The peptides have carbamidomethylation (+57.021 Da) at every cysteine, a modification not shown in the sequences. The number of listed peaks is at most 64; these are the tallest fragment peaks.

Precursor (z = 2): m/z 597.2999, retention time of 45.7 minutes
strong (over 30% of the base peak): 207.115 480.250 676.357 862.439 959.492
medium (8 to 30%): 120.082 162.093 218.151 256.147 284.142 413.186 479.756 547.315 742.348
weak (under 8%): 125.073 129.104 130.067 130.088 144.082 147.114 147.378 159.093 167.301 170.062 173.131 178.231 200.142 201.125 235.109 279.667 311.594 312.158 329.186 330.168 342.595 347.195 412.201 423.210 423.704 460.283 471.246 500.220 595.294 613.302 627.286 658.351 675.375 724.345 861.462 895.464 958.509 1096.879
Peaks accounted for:
147.114	y1
218.151	y2
347.195	y3
460.283	y4
547.315	y5
676.357	y6
862.439	y7
959.492	y8
480.250	y8²⁺
235.109	b2
129.104	y1-H2O
130.088	y1-NH3
200.142	y2-H2O
201.125	y2-NH3
329.186	y3-H2O
330.168	y3-NH3
658.351	y6-H2O
423.210	y7-NH3²⁺
471.246	y8-H2O²⁺
207.115	a2
256.147	int. PW-CO
284.142	int. PW
413.186	int. PWQ[+0.9840]
500.220	int. PWQ[+0.9840]S
613.302	int. PWQ[+0.9840]SL
742.348	int. PWQ[+0.9840]SLE
120.082	imm. F
159.093	imm. W
Leading candidate: SFPWQ[+0.9840]SLEAK
Confidence: almost certain, 99%
Calculated mass: 1192.5764 Da
Intensity explained: 86%
Cleavages seen: 8 of 9
Residues whose order the peaks leave open: S1-F2

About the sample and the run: Species sampled: Homo sapiens. Cleaved with trypsin. The data were collected using HCD fragmentation.